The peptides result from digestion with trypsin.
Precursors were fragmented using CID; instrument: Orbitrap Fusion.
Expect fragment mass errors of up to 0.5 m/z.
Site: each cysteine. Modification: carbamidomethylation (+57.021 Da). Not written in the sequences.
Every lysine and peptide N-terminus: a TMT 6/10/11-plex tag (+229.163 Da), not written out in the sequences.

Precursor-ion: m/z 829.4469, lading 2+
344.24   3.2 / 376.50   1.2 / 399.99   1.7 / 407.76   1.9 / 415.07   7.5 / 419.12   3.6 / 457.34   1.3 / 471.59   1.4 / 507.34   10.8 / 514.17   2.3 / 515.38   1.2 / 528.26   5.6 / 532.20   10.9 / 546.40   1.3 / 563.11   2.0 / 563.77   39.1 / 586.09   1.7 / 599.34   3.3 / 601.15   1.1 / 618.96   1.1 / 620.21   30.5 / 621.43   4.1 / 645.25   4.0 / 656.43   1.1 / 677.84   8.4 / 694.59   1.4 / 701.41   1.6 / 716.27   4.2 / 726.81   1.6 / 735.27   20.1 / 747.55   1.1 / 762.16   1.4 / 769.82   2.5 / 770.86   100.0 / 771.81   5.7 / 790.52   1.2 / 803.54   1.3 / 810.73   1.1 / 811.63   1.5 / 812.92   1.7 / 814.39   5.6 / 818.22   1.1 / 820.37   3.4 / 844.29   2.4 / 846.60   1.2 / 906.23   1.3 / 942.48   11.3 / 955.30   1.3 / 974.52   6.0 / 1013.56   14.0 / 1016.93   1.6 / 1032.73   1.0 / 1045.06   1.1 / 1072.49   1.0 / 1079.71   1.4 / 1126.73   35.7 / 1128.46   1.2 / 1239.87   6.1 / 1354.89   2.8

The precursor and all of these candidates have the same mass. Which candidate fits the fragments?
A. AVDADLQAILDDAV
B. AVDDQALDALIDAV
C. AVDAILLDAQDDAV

A fits best. Count of matched b and y ions: 16 for A, 7 for B and 9 for C.

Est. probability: 0.99
Matched peaks:
y4 419.12
y5-H2O 514.17
y5 532.20
y6 645.25
y7 716.27
b6 814.39
prec-H2O 2+ 820.37
y8 844.29
b7 942.48
b8 1013.56
b9 1126.73
b10 1239.87
b11 1354.89